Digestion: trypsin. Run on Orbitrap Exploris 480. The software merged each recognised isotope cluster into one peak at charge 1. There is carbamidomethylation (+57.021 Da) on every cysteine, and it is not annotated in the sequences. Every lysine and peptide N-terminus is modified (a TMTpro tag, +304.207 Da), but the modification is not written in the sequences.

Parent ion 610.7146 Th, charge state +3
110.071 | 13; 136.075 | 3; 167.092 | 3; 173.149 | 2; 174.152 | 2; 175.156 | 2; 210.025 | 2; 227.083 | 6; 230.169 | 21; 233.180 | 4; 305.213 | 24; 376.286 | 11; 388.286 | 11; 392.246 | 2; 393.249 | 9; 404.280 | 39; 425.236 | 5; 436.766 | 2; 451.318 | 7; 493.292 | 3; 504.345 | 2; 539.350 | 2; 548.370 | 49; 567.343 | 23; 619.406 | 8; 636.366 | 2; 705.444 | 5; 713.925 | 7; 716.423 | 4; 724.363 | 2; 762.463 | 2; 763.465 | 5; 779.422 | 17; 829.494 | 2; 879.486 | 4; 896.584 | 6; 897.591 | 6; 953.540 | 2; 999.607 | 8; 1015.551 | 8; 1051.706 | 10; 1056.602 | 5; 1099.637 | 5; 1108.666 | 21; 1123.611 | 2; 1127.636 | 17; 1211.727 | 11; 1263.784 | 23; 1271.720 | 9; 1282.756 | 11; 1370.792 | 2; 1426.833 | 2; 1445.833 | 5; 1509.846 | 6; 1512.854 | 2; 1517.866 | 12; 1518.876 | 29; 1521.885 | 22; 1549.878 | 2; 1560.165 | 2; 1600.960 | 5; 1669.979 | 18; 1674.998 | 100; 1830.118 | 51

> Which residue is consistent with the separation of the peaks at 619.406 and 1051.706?
Taking the difference yields 432.300, in agreement with lysine (K) with a TMTpro tag, residue mass 432.302.

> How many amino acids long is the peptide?
Its length is 8 residues.

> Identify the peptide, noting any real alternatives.
VYPDKAPK
Reliability: confident
Not ruled out: -

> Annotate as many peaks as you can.
136.075 is Imm-Y; 305.213 is tag ion; 376.286 is a1; 404.280 is b1; 451.318 is y1; 539.350 is a2; 548.370 is y2; 567.343 is b2; 619.406 is y3; 713.925 is y7++; 716.423 is internal PDKA; 779.422 is b4; 1051.706 is y4; 1211.727 is b5; 1263.784 is y6; 1282.756 is b6; 1830.118 is p

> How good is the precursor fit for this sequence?
Calculated m/z 610.7150 implies an error of -0.7 ppm.

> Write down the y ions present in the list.
y1, y2, y3, y4, y6 and y7.